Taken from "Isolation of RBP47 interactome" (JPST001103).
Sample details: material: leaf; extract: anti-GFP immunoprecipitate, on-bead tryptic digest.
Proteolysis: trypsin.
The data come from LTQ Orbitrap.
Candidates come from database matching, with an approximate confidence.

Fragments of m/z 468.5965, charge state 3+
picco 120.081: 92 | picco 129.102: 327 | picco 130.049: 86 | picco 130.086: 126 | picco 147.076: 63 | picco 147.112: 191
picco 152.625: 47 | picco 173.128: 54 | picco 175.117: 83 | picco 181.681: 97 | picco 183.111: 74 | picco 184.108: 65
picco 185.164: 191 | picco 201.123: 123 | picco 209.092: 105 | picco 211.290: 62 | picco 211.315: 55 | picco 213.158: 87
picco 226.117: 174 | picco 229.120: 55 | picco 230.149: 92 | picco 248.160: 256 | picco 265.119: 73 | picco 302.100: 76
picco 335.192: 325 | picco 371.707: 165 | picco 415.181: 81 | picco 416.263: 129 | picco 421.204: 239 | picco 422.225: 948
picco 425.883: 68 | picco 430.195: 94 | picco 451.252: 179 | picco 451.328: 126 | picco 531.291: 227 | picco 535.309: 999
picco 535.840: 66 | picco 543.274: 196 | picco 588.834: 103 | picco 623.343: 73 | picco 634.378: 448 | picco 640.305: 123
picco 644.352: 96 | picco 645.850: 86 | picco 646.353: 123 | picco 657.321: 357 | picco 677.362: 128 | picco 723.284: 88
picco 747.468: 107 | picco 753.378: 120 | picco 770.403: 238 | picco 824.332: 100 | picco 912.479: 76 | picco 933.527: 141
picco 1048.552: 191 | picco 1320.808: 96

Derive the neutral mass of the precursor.
First m/z − 1.00728, then × 3: 1402.768 Da.

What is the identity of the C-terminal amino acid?
Lysine (K)

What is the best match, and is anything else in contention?
INKDGELVISSTK
Estimated confidence: 99%

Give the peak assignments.
y5 535.309, y4 422.225, y6 634.378, b6 657.321, y1-H2O 129.102, y3 335.192, y2 248.160, b7 770.403, y1 147.112, internal LV-CO 185.164, y10 1048.552, y9 933.527, y1-NH3 130.086, internal IS 201.123, y12²⁺ 13C 646.353, b7-NH3 753.378, y7 747.468, internal KDGE 430.195, y2-H2O 230.149, internal LV 213.158, y12²⁺ 645.850, internal DGEL 415.181, internal DGE 302.100, internal IS-H2O 183.111, internal IS-CO 173.128

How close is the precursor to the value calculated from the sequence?
From the calculated m/z, 468.5962, an error of +0.6 ppm follows.

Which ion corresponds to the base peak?
m/z 535.309 is identified as y5, representing the last 5 residues (ISSTK), charge 1+.